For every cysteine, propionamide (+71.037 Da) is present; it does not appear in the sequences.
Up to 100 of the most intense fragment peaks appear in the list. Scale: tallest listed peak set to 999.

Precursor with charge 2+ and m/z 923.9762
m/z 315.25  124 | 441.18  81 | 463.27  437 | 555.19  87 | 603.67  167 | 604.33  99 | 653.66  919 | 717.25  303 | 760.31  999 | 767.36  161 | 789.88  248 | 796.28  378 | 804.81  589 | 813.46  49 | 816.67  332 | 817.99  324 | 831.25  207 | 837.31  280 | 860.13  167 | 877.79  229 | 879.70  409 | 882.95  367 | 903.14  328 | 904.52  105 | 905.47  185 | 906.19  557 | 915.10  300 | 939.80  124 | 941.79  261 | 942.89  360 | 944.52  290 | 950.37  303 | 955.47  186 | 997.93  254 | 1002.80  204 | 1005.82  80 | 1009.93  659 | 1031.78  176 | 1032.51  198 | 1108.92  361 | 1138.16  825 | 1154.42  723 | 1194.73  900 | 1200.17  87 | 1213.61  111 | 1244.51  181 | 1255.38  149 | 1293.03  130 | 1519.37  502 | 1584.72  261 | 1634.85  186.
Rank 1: VLDPEVYSIVEAELDR (90%)
Formula: C82H131N19O29
Theoretical neutral mass: 1845.9360 Da
Error: +1.0 ppm
Bond coverage: 7 of 15
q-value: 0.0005
From protein: 2-methylserine hydroxymethyltransferase (mshmt, A0A4P9CBU7)
Protein positions: 7-22
Species: Eubacterium maltosivorans
Measured neutral mass: 1845.938 Da
Order not shown by the fragments: V1-L2, P4-V6, V10-E11, A12-R16
Annotation: 603.67: y5, 831.25: y7, 944.52: y8, 1031.78: y9, 1194.73: y10, 760.31: y13(2+), 1634.85: y14, 817.99: y14(2+), 653.66: b6, 816.67: b7, 1244.51: b11, 813.46: y7-18, 915.10: precursor-18(2+)

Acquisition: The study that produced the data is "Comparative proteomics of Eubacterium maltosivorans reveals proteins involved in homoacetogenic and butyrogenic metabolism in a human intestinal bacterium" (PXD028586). This sample is of Eubacterium maltosivorans origin. Experimental condition: material: cells; time: late exponential phase. The sample was digested using trypsin. Tandem mass spectra were obtained on LTQ Orbitrap by means of CID fragmentation. Fragment m/z values are accurate only to about 0.5.